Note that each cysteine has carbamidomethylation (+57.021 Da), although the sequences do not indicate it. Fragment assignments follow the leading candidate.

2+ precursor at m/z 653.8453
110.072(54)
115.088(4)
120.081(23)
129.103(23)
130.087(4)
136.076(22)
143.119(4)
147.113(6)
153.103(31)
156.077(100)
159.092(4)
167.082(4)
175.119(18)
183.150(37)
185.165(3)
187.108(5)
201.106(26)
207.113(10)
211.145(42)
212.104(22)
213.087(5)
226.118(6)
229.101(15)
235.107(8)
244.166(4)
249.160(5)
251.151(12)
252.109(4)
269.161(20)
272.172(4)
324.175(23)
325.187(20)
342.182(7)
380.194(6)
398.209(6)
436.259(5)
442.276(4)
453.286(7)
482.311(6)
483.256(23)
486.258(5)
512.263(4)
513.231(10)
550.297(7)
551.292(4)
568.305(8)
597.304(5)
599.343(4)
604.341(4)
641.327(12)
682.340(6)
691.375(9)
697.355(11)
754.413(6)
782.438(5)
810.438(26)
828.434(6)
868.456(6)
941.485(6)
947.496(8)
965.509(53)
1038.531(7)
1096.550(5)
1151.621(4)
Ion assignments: y1 at 156.077 | y2 at 269.161 | y3 at 398.209 | y4 at 513.231 | y5 at 641.327 | y6 at 754.413 | y7 at 868.456 | y8 at 965.509 | y8^2+ at 483.256 | y9 at 1096.550 | y10^2+ at 597.304 | b2 at 211.145 | b3 at 342.182 | b9 at 1038.531 | b10 at 1151.621 | y2-18 at 251.151 | y3-18 at 380.194 | y8-18 at 947.496 | b3-18 at 324.175 | a2 at 183.150 | PM-28 internal at 201.106 | PN internal at 212.104 | PM internal at 229.101 | PNL internal at 325.187 | PNLK internal at 453.286 | LKDE internal at 486.258 | PNLKDE internal at 697.355 | imm H at 110.072
Matches:
  LPMPNLKDELH | 0.99
Modified residues: none
Formula: C58H95N15O17S
Mass error: +0.7 ppm
Share of listed intensity explained: 65%
Bonds covered: 10 of 10

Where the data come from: The analysed material came from Homo sapiens. Ion dissociation was performed by HCD.